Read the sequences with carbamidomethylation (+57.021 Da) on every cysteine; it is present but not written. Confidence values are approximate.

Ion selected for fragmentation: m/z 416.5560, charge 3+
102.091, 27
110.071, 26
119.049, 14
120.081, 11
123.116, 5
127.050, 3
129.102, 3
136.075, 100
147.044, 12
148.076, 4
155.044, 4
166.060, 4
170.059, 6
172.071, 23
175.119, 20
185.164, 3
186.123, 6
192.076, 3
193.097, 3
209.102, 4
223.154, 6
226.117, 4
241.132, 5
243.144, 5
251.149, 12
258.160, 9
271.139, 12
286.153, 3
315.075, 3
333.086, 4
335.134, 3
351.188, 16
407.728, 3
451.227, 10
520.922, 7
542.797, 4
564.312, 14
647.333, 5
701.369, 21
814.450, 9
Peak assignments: 136.075 (imm(Y)); 110.071 (imm(H)); 172.071 (int. GN); 701.369 (y5); 175.119 (y1); 351.188 (y5++); 564.312 (y4); 251.149 (int. IH); 271.139 (int. GNV); 120.081 (imm(F)); 451.227 (y3); 814.450 (y6); 223.154 (int. IH-CO); 542.797 (y9++); 226.117 (y3++); 335.134 (b3); 286.153 (y2-H2O); 193.097 (a2); 407.728 (y6++)
First choice: YGNVIHLFER 99%
Modifications: none
Elemental formula: C58H86N16O15
Theoretical neutral mass: 1246.6459 Da
Precursor error: +0.3 ppm
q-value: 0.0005
Protein match: Pyruvate carboxylase (DASC09_051060, A0AAV5QSU1)
Location: 240-249

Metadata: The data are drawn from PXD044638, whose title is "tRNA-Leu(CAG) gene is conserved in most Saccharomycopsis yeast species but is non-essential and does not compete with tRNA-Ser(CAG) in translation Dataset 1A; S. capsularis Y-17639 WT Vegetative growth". The biological source of the sample is Saccharomycopsis capsularis. Sample details: strain: NRRL Y-17639; genotype: wild type; material: cells; medium: YPD agar; time: vegetative growth, 3 days. The protein sample was treated with trypsin for digestion. Acquisition details: instrument Q Exactive, fragmentation HCD.